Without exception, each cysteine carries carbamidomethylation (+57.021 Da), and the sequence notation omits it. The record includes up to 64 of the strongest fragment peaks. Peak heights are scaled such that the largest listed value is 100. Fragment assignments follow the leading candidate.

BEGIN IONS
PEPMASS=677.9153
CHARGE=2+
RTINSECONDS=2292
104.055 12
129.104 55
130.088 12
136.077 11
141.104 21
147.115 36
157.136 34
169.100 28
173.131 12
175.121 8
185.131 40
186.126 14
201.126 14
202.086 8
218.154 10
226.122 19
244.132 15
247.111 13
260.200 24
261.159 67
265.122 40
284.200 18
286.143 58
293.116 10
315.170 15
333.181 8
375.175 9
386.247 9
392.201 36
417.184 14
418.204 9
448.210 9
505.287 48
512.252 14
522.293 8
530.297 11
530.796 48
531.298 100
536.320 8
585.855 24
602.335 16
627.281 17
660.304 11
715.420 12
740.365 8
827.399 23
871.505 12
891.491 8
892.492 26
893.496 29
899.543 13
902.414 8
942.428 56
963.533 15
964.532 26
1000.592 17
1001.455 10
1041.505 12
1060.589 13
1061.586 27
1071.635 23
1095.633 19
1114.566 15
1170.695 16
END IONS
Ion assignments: [(147.12, "y1 +K"), (260.20, "y2 +I"), (899.54, "y8"), (1000.59, "y9 +T"), (1071.64, "y10 +A"), (536.32, "y10^2+"), (1170.70, "y11 +V"), (585.86, "y11^2+"), (185.13, "b2 +AI"), (284.20, "b3 +V"), (1095.63, "b11"), (129.10, "y1-18"), (130.09, "y1-17"), (157.14, "a2")]
Plausible peptides:
* AIVATGSRPIEIK [very strong]
Formula: C60H107N17O18; Theoretical neutral mass: 1353.7980 Da; Share of listed intensity explained: 25%; Bonds covered: 6 of 12; Precursor neutral mass: 1353.816 Da; Termini: one end was not made by the enzyme; Order taken from the database: A1-I2, G6-E11

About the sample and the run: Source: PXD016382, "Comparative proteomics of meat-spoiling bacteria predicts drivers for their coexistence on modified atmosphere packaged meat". Digest: trypsin. Instrument and fragmentation method: Q Exactive HF-X, HCD.